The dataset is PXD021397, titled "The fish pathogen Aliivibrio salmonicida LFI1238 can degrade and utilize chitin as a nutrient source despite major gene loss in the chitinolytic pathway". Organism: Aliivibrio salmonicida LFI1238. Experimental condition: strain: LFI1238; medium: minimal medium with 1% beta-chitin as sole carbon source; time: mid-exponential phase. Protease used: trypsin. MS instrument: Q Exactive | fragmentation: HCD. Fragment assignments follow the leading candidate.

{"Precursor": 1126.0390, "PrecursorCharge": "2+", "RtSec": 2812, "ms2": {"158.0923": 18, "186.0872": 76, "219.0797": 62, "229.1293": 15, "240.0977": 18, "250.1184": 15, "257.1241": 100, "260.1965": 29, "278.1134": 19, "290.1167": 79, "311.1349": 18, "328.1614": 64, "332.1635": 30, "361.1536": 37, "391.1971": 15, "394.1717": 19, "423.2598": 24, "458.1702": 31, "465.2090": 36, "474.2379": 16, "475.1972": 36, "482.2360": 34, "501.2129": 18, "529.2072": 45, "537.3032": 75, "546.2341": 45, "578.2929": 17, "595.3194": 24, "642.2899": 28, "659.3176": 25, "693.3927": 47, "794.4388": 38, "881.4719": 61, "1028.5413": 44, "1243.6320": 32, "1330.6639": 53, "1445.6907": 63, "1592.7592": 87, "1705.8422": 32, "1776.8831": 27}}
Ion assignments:
a2 158.0923
b2 186.0872
internal-AM[+15.9949] 219.0797
a3 229.1293
b3-NH3 240.0977
internal-NY-CO 250.1184
b3 257.1241
y2 260.1965
internal-NY 278.1134
internal-AAM[+15.9949] 290.1167
b4-NH3 311.1349
b4 328.1614
internal-M[+15.9949]AL 332.1635
internal-AAAM[+15.9949] 361.1536
internal-NYI 391.1971
y3 423.2598
b5-NH3 458.1702
b5 475.1972
b6-CH4SO 482.2360
b6-NH3 529.2072
y4 537.3032
b6 546.2341
b7-CH4SO 595.3194
b7-NH3 642.2899
b7 659.3176
y6 693.3927
y7 794.4388
y8 881.4719
y9 1028.5413
y11 1243.6320
y12 1330.6639
y13 1445.6907
y14 1592.7592
y15 1705.8422
y16 1776.8831
Candidates:
1. NAAAM[+15.9949]ALFDSSQFSTGVNYIK (confidence 99%)
Elemental formula: C99H151N25O33S
Calculated monoisotopic mass: 2250.0627 Da
Error: +0.3 ppm
Intensity explained: 93%
Bond coverage: 16 of 20
Taxon: Aliivibrio salmonicida
Observed mass: 2250.063 Da
Order taken from the database: N1-A2, S11-Q12, G16-V17, I20-K21